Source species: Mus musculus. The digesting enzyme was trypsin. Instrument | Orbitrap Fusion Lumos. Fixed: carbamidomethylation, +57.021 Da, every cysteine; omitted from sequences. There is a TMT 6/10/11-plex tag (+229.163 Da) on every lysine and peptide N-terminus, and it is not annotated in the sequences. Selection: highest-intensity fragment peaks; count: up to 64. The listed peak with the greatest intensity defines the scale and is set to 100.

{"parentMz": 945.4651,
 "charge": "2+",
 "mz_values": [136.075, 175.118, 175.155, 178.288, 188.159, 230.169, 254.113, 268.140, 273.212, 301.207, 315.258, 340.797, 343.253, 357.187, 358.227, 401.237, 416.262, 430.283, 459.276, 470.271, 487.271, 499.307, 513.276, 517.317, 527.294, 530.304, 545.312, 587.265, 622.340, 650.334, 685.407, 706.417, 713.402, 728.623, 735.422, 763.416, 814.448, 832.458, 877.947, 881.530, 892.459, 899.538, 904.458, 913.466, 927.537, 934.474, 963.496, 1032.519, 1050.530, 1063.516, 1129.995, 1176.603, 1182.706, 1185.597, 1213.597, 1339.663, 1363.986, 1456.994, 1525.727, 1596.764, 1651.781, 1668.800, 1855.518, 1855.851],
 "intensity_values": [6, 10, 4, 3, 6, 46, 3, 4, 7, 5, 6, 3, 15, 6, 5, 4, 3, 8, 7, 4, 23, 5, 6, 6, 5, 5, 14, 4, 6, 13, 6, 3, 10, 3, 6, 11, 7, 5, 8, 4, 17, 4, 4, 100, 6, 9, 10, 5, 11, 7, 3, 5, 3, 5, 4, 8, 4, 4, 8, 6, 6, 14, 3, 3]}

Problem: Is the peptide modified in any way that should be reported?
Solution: Yes, it is modified: oxidation on M10.

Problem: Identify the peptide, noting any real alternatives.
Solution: AGEYIEASYM[+15.9949]NLQR, probability 99%

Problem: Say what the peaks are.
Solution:
913.466	parent-CH4SO^2
230.169	intact tag
487.271	b3
892.459	b6
650.334	b4
1050.530	b8
763.416	b5
963.496	b7
175.118	y1
934.474	y8-CH4SO
1525.727	y13-CH4SO
1339.663	y11-CH4SO
273.212	a1
459.276	a3
1063.516	y9-CH4SO
622.340	a4
136.075	imm. Y
735.422	a5
513.276	y4-NH3
301.207	b1
1185.597	a9
1176.603	y10-CH4SO
530.304	y4
358.227	b2
1032.519	b8-H2O
1213.597	b9
416.262	y3

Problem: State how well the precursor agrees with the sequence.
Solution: That is an error of -1.9 ppm, since the calculated m/z is 945.4669.